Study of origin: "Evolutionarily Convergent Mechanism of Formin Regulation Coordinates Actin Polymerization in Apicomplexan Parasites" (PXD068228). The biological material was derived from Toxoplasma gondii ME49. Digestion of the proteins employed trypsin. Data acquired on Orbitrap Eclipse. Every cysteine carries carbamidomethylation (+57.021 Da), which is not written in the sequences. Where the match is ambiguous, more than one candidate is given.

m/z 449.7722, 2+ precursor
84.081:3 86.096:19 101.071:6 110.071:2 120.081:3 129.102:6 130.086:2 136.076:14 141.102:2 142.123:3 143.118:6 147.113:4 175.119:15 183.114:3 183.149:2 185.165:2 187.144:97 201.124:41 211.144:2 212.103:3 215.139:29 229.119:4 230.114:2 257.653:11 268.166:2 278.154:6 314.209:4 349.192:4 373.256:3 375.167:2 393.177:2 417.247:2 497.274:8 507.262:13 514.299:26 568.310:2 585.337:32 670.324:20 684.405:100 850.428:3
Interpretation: TIVAPIER
Estimated probability: 0.99
Calculated mass: 897.5284 Da | Intensity explained: 69% | Backbone bonds with an ion: 5 of 7 | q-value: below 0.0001 | Protein's organism: Toxoplasma gondii
Annotation:
ion	m/z
L/I immonium	86.096
y1	175.119
internal-PI-CO	183.149
a2	187.144
internal-PI	211.144
b2	215.139
y4++	257.653
internal-VAP	268.166
b3	314.209
y3	417.247
y4-NH3	497.274
y4	514.299
y5-NH3	568.310
y5	585.337
y6	684.405